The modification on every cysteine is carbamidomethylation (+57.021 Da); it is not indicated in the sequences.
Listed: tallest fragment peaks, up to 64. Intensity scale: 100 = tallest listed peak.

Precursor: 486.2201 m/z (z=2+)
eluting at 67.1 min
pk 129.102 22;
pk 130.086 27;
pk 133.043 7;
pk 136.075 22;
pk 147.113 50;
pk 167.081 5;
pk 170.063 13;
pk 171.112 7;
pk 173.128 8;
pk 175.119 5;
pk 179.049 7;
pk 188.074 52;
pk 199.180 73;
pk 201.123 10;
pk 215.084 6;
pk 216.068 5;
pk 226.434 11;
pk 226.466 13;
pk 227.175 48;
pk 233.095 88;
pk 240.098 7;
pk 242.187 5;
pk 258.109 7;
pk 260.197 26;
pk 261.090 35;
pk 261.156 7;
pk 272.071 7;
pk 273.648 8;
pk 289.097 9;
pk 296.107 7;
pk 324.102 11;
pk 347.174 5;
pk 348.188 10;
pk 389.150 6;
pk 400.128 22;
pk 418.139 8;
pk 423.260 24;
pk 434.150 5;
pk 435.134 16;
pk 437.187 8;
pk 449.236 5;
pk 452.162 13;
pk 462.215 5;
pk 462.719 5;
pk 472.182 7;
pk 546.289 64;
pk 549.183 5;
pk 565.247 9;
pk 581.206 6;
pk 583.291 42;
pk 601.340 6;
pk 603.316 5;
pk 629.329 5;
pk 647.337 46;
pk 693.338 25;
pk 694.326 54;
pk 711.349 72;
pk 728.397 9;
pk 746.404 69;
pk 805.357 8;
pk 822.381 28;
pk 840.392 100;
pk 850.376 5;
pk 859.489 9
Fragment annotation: 129.102 -> y1-H2O, 130.086 -> y1-NH3, 133.043 -> immonium C(cam), 136.075 -> immonium Y, 147.113 -> y1, 233.095 -> a2, 240.098 -> internal EQ-H2O, 242.187 -> y2-H2O, 258.109 -> internal EQ, 260.197 -> y2, 261.090 -> b2, 289.097 -> internal QC, 296.107 -> internal CY-CO, 324.102 -> internal CY, 389.150 -> b3, 400.128 -> internal EQC-H2O, 418.139 -> internal EQC, 423.260 -> y3, 437.187 -> internal CYL, 452.162 -> internal QCY, 549.183 -> b4, 565.247 -> internal QCYL, 581.206 -> internal EQCY, 583.291 -> y4, 694.326 -> y5-NH3, 711.349 -> y5, 822.381 -> y6-H2O, 840.392 -> y6
Possible identities: {"MEQCYLK": "very strong, 99%"}
Chemical formula: C41H66N10O13S2
Monoisotopic mass: 970.4252 Da
Share of listed intensity explained: 55%
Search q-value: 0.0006
Protein: Fibrillin-2 (FBN2, P35556)
Residues: 1000-1006
Protein's organism: Homo sapiens
Precursor neutral mass: 970.426 Da
Order not fixed by the main ion series: none
Looks chimeric with: LLVTPTSGGK, 2+, precursor 486.79. Ions: 227.175 -> b2, 261.156 -> y3, 348.188 -> y4, 449.236 -> y5, 546.289 -> y6, 647.337 -> y7, 746.404 -> y8, 859.489 -> y9

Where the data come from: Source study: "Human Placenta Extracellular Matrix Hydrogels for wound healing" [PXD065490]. The biological material was derived from Homo sapiens. Recorded for this sample: material: decellularized placental extracellular matrix. The proteins were cleaved with trypsin. Measured on Orbitrap Exploris 480.